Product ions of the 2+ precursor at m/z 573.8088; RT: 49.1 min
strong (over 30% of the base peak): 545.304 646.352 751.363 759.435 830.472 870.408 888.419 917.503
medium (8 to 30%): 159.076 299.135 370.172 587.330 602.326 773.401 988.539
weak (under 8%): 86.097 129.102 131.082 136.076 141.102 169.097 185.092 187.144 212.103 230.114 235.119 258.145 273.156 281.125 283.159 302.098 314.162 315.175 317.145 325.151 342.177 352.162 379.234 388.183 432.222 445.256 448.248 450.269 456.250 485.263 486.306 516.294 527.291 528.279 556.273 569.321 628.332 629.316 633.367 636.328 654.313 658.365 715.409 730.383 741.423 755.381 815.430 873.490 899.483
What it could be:
1) SAASAITPSVSR	confident, 99%
Formula: C47H83N15O18
Precursor error: -0.9 ppm
Bond coverage: 7 of 11
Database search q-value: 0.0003
Termini: one end was not made by the enzyme
Residues the ladder does not order: S1-A2, S9-R12
Peak assignments: y7 759.435, y6 646.352, y9 917.503, y5 545.304, y8 830.472, y10 988.539, b2 159.076, b4-H2O 299.135, b5-H2O 370.172, y5-NH3 528.279, y7-H2O 741.423, b3 230.114, a2 131.082, b3-H2O 212.103, b5 388.183, immonium L/I 86.097, internal PS 185.092, b4 317.145, y4 448.248, y5-H2O 527.291

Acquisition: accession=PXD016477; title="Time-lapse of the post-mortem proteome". The biological source of the sample is Mus musculus. The sample: strain: CBB6F1; material: mandible (dentary); genotype: wild type; treatment: post-mortem at 21 °C; time: 24 h post-mortem. Proteolysis was carried out with trypsin. The mass spectrometer used for acquisition was Q Exactive.